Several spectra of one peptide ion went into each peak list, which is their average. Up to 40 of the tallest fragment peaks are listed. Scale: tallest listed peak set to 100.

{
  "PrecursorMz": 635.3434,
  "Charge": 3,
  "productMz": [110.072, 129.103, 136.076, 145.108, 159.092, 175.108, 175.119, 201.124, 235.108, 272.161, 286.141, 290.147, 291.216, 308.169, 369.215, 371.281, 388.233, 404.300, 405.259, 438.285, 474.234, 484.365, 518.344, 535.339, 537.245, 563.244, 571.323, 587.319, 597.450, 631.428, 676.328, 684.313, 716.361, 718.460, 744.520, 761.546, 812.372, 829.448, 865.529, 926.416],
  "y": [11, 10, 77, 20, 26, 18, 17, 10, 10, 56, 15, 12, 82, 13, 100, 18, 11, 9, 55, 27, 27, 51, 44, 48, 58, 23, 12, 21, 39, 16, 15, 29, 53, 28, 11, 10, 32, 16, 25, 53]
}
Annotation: y1+ (291.216); y2+ (405.259); y3+ (518.344); y4+ (631.428); y5+ (718.460); y6+ (865.529); b3+ (537.245); b4+ (684.313); b5+ (812.372); b6+ (926.416); y2-NH3+ (388.233); internal-SL (201.124); internal-FS (235.108); imm. Y (136.076); tag ion (145.108)
Putative IDs:
- [iTRAQ4plex]-YNDFQNIFSLINK[iTRAQ4plex]: 99%
PTMs: an iTRAQ 4-plex tag on the N-terminus and an iTRAQ 4-plex tag on K13
Molecular formula: C83[13C]6H134N20[15N]2O24
Calculated monoisotopic mass: 1903.0083 Da
Intensity explained: 45%
Stretches of unproven order: Y1-D3

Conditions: The origin of the sample is Plasmodium falciparum. The peptide ions were fragmented by HCD.